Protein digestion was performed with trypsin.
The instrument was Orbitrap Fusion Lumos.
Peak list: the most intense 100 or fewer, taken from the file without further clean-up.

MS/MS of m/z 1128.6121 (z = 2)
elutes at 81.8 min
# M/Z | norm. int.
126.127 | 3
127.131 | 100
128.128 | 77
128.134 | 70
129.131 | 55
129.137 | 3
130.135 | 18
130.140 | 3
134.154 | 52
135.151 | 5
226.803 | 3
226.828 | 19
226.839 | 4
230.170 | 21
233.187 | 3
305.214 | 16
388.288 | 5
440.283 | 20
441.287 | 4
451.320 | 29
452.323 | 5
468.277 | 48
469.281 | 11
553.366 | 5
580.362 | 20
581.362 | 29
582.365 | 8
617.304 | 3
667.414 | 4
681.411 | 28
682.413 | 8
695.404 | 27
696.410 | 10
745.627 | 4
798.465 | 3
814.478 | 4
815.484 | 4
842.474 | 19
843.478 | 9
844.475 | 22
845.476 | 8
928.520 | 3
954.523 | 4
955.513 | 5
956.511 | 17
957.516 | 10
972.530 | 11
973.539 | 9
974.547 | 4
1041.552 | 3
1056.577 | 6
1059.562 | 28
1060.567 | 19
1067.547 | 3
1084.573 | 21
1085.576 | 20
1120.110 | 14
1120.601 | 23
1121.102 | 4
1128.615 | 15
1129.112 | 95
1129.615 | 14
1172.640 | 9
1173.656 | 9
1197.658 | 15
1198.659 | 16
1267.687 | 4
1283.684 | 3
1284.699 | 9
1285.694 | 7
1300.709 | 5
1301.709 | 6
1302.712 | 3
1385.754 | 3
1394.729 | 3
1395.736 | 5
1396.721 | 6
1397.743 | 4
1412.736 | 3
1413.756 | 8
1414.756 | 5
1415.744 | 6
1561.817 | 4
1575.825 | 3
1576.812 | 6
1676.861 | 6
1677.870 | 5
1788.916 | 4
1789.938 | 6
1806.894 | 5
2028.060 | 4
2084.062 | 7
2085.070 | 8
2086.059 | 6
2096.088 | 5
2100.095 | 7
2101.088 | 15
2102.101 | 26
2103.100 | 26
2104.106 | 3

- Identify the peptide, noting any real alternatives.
  [TMTpro]-YLNFNQLSQYTEK[TMTpro]
Reliability: 99%
Lower-ranked matches: none found

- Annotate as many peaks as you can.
  reporter 127.131 | reporter 128.128 | reporter 128.134 | reporter 129.131 | reporter 134.154 | b1 468.277 | b2 581.362 | y1 451.320 | y6 1059.562 | y3 681.411 | b3 695.404 | y4 844.475 | b6 1084.573 | y2 580.362 | b6 13C 1085.576 | a1 440.283 | y6 13C 1060.567 | b4 842.474 | reporter 130.135 | b5 956.511 | b7 13C 1198.659 | whole tag 305.214 | b7 1197.658 | precursor++ 1128.615 | precursor-NH3++ 1120.110 | y5 972.530 | b1 13C 469.281 | b3 13C 696.410 | b5 13C 957.516 | b4 13C 843.478 | y7 1172.640 | y5 13C 973.539 | b8 1284.699 | y3 13C 682.413 | y4 13C 845.476 | b2 13C 582.365 | b8 13C 1285.694 | b11 1676.861 | a6 1056.577 | y9-H2O 1396.721 | y8 13C 1301.709 | a2 553.366 | reporter 135.151 | y1 13C 452.323 | y8 1300.709 | y5-NH3 955.513 | b11 13C 1677.870 | b9-NH3 1395.736 | a3 667.414 | y5 13C2 974.547 | a1 13C 441.287 | a4 814.478 | y10 1561.817 | y5-H2O 954.523 | b10 1575.825 | b9 1412.736 | y6-H2O 1041.552 | y8 13C2 1302.712 | y8-NH3 1283.684 | reporter 130.140 | reporter 126.127 | b6-NH3 1067.547 | b9-H2O 1394.729 | a5 928.520 | reporter 129.137

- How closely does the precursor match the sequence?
  Calculation gives m/z 1128.6114, hence an error of +0.6 ppm.

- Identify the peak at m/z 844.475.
  m/z 844.475, ion y4, the last 4 residues (YTEK), charge 1+.

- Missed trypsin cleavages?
  Missed sites: 0.

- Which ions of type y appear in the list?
  y1, y2, y3, y4, y5, y6, y7, y8 and y10.